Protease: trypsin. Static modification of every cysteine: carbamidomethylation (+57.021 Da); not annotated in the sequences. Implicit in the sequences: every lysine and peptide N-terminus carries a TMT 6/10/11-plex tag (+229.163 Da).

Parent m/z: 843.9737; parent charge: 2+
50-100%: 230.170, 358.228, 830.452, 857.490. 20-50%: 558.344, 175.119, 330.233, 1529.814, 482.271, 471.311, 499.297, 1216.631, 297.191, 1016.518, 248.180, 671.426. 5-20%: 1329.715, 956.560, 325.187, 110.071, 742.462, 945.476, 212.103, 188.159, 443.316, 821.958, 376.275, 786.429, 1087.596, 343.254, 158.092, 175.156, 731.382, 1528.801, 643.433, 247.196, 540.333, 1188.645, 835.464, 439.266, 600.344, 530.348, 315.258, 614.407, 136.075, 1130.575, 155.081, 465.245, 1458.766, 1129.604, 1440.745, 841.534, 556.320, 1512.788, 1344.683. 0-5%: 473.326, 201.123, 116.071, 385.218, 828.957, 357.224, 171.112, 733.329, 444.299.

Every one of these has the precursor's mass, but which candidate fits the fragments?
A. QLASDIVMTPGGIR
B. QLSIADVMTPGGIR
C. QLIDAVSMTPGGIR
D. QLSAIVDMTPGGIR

Selected: B, QLSIADVMTPGGIR.

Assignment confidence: 99%
Fragment ions: [(155.081, "int(PG)"), (158.092, "y1-NH3"), (171.112, "int(GI)"), (175.119, "y1"), (201.123, "int(LS)"), (212.103, "int(PGG)"), (230.170, "whole tag"), (325.187, "int(PGGI)"), (330.233, "a1"), (358.228, "b1"), (385.218, "y4-NH3"), (443.316, "a2"), (471.311, "b2"), (482.271, "y5-NH3"), (499.297, "y5"), (530.348, "a3"), (540.333, "b3-H2O"), (558.344, "b3"), (600.344, "y6"), (643.433, "a4"), (671.426, "b4"), (731.382, "y7"), (742.462, "b5"), (830.452, "y8"), (835.464, "p-NH3(2+)"), (857.490, "b6"), (945.476, "y9"), (956.560, "b7"), (1016.518, "y10"), (1087.596, "b8"), (1129.604, "y11"), (1188.645, "b9"), (1216.631, "y12"), (1329.715, "y13")]